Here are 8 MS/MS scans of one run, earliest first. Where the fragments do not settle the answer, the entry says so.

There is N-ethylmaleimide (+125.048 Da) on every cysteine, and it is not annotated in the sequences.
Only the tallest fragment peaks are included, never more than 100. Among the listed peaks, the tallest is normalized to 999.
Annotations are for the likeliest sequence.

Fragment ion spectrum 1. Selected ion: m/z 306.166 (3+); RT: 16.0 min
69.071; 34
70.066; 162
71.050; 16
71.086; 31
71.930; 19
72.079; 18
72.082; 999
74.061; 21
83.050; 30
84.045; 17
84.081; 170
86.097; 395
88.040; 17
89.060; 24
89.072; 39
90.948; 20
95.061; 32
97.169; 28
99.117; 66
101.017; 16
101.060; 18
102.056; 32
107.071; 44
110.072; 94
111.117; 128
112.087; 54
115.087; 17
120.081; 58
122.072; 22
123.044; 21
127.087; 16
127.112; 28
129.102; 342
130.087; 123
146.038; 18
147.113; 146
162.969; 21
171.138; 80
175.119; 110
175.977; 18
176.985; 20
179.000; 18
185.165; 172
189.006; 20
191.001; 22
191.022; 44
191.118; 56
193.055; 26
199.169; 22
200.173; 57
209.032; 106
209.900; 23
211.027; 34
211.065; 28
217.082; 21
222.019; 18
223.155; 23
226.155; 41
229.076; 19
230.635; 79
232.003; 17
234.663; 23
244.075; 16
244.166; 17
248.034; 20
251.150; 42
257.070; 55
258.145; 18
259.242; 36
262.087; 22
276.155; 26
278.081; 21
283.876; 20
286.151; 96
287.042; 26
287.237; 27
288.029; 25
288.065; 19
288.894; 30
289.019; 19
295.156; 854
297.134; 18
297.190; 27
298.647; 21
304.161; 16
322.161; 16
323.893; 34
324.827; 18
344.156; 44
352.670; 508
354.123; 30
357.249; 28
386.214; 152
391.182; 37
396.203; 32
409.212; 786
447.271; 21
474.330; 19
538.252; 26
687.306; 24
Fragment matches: 72.08 is imm(V); 295.16 is y(4)++; 409.21 is y(6)++; 352.67 is y(5)++; 86.10 is imm(L/I); 185.17 is a(2); 175.12 is y(1); 286.15 is y(2)-H2O; 230.64 is y(3)++; 112.09 is imm(R-NH3); 344.16 is y(5)-NH3++; 102.06 is imm(E); 687.31 is y(5)-NH3; 88.04 is imm(D); 84.05 is imm(E-H2O); 304.16 is y(2)
Candidate: VIDERER (0.95)
Calculated mass: 915.4774 Da; Matched intensity: 55%; Bonds covered: 6 of 6; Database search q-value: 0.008

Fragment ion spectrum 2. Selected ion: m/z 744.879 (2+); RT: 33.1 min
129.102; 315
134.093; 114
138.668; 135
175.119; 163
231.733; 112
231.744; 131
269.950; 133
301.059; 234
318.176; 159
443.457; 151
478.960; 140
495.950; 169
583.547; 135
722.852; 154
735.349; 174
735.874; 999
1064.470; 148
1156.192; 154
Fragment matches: none made
Candidate: unidentified

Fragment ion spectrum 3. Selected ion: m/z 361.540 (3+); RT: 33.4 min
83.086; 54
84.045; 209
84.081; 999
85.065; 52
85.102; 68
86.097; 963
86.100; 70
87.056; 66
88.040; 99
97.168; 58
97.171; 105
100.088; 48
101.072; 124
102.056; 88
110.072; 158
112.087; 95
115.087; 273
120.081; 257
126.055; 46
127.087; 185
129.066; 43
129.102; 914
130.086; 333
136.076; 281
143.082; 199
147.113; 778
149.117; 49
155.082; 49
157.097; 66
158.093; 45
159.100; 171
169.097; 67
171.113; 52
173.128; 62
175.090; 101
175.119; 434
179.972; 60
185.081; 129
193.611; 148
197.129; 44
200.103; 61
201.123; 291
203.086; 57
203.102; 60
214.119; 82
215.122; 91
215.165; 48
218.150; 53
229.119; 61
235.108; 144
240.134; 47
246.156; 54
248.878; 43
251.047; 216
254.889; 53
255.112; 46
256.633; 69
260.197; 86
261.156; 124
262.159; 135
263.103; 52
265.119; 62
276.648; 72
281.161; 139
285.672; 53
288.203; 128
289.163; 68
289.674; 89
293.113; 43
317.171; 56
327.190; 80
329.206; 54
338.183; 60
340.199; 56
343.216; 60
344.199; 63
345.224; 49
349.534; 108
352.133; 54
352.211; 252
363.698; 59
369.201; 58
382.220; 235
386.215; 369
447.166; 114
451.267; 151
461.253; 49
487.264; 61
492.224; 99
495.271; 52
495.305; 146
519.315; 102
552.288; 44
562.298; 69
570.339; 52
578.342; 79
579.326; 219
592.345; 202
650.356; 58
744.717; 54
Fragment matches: 86.10 is imm(L/I); 175.12 is y(1); 386.22 is y(3); 382.22 is b(4); 579.33 is b(6)-NH3; 193.61 is y(3)++; 495.31 is b(5); 112.09 is imm(R-NH3); 289.67 is b(6)-H2O++; 578.34 is b(6)-H2O; 289.16 is y(2); 87.06 is imm(N); 487.26 is y(4); 340.20 is b(7)-H2O++; 158.09 is y(1)-NH3
Candidate: RPAGITTPNR (0.90)
Calculated mass: 1081.5992 Da; Matched intensity: 22%; Bonds covered: 6 of 9; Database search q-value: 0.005

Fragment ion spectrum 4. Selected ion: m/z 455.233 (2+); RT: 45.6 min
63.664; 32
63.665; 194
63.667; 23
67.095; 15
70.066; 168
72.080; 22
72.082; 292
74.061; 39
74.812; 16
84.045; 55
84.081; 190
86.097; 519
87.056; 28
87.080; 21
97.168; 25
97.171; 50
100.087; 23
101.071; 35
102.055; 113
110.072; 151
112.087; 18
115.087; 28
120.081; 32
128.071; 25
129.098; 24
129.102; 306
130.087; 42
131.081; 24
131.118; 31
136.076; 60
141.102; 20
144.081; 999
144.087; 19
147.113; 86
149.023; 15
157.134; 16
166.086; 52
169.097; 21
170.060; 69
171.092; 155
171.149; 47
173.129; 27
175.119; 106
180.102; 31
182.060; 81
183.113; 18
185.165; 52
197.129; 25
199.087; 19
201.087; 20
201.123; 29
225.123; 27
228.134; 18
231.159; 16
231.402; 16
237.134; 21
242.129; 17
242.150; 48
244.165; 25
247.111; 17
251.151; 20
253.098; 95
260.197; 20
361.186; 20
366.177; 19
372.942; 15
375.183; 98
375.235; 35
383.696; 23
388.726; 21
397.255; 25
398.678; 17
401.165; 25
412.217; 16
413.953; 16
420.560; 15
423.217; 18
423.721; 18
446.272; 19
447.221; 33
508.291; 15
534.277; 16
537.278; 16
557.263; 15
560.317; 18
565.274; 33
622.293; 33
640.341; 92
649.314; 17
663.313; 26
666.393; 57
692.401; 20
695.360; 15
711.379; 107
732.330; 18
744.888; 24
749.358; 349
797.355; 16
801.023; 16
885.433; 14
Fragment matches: none made
Candidate: unknown

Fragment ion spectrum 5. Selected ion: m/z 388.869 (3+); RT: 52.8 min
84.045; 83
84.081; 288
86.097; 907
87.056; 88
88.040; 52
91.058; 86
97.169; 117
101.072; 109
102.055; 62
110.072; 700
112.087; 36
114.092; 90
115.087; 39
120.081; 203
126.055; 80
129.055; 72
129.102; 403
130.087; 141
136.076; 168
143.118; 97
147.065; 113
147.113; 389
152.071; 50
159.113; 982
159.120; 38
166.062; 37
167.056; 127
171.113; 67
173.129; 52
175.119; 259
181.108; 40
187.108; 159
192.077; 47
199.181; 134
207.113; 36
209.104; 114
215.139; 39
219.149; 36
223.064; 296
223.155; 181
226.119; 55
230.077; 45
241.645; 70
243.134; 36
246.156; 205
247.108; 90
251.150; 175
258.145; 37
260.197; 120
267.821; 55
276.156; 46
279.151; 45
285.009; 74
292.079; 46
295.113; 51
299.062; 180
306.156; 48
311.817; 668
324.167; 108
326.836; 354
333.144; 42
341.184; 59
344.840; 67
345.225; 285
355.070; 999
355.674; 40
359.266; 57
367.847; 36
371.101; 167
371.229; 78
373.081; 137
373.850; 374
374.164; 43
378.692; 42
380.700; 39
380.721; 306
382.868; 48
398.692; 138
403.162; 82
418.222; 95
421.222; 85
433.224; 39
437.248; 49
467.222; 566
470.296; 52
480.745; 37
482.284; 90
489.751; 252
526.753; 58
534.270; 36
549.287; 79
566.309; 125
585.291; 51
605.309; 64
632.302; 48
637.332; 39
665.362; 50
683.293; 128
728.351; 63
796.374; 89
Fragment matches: none made
Candidate: none found

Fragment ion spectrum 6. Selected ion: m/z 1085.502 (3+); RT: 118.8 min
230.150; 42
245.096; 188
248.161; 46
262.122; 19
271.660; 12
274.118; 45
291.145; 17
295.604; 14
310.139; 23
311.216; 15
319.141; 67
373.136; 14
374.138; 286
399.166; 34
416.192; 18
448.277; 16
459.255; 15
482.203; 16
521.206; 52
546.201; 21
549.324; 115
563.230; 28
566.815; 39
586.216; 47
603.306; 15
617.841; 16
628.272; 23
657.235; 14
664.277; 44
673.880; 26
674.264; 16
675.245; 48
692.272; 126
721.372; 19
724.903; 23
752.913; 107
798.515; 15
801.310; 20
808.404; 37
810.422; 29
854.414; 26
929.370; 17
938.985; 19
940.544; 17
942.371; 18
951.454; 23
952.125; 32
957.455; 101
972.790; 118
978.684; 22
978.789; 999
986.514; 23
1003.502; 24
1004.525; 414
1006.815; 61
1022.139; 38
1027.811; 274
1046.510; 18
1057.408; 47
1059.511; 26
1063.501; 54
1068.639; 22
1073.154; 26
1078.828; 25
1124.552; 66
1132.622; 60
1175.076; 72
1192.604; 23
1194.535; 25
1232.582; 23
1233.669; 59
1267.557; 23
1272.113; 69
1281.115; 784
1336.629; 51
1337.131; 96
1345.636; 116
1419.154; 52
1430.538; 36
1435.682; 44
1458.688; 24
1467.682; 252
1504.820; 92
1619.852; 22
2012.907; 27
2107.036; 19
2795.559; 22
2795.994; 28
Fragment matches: none made
Candidate: no peptide assigned
A peptide near this m/z would explain some peaks: GNFPM(ox)EPDTNQEQEDGTLTKPVSGDTSLTK, 3+, precursor 1084.83. Ions: 248.16 is y(2); 319.14 is b(3); 416.19 is b(4); 448.28 is y(4); 549.32 is y(5); 563.23 is b(5); 692.27 is b(6); 721.37 is y(7); 808.40 is y(8); 1004.53 is y(10); 1132.62 is y(11); 1233.67 is y(12); 1504.82 is y(15); 1619.85 is y(16)

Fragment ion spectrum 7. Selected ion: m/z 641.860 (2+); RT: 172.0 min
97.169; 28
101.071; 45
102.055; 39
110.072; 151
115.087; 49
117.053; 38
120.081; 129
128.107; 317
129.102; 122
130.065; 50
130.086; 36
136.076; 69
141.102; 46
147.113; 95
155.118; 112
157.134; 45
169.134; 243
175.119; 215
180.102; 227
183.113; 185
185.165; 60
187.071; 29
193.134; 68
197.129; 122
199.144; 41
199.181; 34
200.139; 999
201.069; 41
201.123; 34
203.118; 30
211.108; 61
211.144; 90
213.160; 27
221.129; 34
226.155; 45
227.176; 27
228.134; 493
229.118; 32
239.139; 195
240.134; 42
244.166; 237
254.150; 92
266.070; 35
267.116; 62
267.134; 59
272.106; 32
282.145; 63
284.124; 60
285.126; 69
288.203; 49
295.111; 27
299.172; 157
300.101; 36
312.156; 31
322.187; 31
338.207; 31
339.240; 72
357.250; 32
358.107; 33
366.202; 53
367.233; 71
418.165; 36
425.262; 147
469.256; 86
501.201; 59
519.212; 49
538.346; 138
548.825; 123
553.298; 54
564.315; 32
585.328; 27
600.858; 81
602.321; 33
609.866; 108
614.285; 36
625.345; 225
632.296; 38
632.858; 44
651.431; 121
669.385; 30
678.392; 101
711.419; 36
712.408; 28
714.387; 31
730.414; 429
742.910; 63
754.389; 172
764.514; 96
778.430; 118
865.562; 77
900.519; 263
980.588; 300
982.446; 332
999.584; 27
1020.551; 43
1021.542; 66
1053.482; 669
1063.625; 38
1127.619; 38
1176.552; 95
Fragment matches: 730.41 is y(6); 900.52 is y(8); 120.08 is imm(F); 548.83 is y(10)++; 129.10 is y(1)-H2O; 147.11 is y(1); 284.12 is b(3); 553.30 is b(6); 102.06 is imm(E); 130.09 is y(1)-NH3; 187.07 is b(2); 712.41 is y(6)-H2O; 999.58 is y(9)
Candidate: ADPVGLPPLFEK (0.60)

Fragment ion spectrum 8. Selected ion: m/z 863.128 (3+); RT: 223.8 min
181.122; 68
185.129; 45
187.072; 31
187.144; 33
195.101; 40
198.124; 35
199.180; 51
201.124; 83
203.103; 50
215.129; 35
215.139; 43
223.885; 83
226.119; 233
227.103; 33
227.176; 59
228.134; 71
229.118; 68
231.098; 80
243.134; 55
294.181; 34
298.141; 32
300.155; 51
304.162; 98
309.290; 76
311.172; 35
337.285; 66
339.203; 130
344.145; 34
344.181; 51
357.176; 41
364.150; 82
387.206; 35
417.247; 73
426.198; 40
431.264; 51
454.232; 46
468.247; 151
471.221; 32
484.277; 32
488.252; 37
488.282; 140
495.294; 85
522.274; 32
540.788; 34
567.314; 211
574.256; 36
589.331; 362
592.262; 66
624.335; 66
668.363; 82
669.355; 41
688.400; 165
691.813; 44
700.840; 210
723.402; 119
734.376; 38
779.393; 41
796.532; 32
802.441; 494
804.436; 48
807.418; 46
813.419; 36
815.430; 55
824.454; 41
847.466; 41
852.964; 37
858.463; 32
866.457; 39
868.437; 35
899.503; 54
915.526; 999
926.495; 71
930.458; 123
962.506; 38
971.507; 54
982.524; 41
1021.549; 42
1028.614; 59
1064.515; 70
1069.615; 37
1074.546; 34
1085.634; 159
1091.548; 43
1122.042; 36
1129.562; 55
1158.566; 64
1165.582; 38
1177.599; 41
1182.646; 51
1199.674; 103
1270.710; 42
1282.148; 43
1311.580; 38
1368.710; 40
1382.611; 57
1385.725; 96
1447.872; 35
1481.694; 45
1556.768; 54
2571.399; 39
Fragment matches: none made
Candidate: no reliable match
A peptide near this m/z would explain some peaks: GVPQIEVTFDIDANGILNVTALER, 3+, precursor 862.13. Ions: 304.16 is y(2); 417.25 is y(3); 488.28 is y(4); 495.29 is b(5); 589.33 is y(5); 624.34 is b(6); 688.40 is y(6); 723.40 is b(7); 802.44 is y(7); 824.45 is b(8); 915.53 is y(8); 1028.61 is y(9); 1085.63 is y(10); 1199.67 is y(11); 1270.71 is y(12); 1556.77 is b(15)

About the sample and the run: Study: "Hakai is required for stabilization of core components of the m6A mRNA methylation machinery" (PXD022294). Origin (species): Drosophila melanogaster. Sample conditions: strain: S2R+; material: cells; genotype: control knockdown (lacZ dsRNA). Cleaved with trypsin. The mass spectrometer used was Q Exactive Plus, with HCD as the fragmentation method.